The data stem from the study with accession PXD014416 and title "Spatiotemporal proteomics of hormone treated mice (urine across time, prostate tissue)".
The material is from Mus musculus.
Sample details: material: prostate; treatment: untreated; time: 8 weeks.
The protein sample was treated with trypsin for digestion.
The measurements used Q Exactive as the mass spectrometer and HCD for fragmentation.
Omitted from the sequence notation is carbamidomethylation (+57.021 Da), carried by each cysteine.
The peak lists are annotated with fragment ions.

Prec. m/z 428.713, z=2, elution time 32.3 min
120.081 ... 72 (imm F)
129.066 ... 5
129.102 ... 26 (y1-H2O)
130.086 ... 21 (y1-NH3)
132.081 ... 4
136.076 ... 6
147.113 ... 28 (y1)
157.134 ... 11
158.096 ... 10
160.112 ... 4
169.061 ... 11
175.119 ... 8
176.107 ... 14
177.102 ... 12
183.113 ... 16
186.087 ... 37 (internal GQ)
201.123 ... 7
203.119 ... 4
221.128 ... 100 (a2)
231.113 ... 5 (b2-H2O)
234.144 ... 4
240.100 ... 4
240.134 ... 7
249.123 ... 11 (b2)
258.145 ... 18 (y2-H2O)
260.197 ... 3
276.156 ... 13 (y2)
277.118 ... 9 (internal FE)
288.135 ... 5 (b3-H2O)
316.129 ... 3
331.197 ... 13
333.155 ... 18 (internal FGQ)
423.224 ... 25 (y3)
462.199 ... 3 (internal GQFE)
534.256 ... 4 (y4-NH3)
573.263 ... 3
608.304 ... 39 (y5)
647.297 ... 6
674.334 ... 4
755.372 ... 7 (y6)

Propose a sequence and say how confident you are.
TFGQFEK
Probability correct: 0.99
Could also be: none in contention

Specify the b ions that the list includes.
b2.

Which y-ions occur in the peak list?
y1, y2, y3, y5 and y6.

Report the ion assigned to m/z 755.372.
m/z 755.372 = y6; the last 6 residues (FGQFEK), charge 1+.